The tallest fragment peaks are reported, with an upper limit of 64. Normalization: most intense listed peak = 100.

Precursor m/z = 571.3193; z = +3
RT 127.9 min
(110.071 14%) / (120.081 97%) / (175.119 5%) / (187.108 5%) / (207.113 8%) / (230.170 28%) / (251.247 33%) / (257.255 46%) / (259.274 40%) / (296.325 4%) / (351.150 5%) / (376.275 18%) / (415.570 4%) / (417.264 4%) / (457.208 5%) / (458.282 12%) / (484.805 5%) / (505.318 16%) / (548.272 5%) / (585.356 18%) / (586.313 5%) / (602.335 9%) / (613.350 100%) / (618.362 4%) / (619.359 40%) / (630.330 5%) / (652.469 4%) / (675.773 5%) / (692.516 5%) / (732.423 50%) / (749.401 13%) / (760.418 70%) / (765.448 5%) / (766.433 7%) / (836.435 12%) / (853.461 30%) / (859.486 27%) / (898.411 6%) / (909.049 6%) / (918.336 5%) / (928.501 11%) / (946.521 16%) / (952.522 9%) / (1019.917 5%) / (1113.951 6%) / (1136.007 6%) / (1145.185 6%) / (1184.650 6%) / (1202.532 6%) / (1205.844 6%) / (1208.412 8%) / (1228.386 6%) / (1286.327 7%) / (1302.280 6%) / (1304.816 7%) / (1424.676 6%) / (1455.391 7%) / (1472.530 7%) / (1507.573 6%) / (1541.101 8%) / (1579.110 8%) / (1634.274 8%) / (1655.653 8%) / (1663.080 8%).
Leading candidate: [TMT6plex]-NTPAFVSFNEK[TMT6plex] (confidence 99%)
Modified residues: a TMT 6/10/11-plex tag on the N-terminus and a TMT 6/10/11-plex tag on K11; Molecular formula: C73[13C]8H124N16[15N]2O22; Cleavages seen: 7 of 10; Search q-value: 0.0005; Stretches of unproven order: N1-A4
Annotated peaks: 376.275 (y1), 505.318 (y2), 619.359 (y3), 766.433 (y4), 853.461 (y5), 952.522 (y6), 613.350 (b4), 760.418 (b5), 859.486 (b6), 946.521 (b7), 602.335 (y3-NH3), 749.401 (y4-NH3), 836.435 (y5-NH3), 928.501 (b7-H2O), 417.264 (a2), 585.356 (a4), 732.423 (a5), 187.108 (VS internal), 120.081 (immonium F), 230.170 (intact tag)

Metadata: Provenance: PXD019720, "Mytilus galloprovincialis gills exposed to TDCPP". The sample under study is from Mytilus galloprovincialis. Sample conditions: run type: fraction series; material: gills; mixed conditions: control, solvent control (acetone) and TDCPP 10 µg/L at 7 and 28 days; extract: high pH reversed-phase peptide fraction; fraction: fraction 6. Proteolysis: trypsin. Instrument of acquisition: LTQ Orbitrap Elite.